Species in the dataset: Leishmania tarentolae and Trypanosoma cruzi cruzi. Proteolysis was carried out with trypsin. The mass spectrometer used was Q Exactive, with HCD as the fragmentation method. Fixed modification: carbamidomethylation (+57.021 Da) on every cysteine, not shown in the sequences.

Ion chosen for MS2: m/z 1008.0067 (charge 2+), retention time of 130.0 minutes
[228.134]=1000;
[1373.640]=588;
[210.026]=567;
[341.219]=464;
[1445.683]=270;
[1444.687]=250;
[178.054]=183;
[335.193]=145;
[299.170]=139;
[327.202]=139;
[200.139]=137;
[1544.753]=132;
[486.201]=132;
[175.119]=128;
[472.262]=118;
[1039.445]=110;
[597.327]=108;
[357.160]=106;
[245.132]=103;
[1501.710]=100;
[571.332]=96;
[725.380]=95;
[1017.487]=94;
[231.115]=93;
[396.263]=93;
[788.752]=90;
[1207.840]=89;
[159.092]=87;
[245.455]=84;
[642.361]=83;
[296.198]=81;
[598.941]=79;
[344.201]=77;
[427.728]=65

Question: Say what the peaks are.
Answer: 335.193 -> y3 +STK | 597.327 -> y5 +YV | 725.380 -> y6 +Q | 1017.487 -> y8 +EY | 1373.640 -> y11 +PCV | 1444.687 -> y12 +A | 228.134 -> b2 +LN | 341.219 -> b3 +I | 472.262 -> b4 +M | 571.332 -> b5 +V | 642.361 -> b6 +A | 200.139 -> a2 | 231.115 -> MV internal | 245.132 -> IM internal | 344.201 -> IMV internal | 357.160 -> PCV internal | 486.201 -> PCVE internal | 1445.683 -> y12 13C

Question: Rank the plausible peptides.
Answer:
#1 LNIMVAPCVEYQYVSTK - 99%

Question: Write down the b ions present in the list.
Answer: b2, b3, b4, b5 and b6.

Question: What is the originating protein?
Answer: SET domain-containing protein (LtaPh_2200400, A0A640KHD7, Leishmania tarentolae), residues 9 to 25.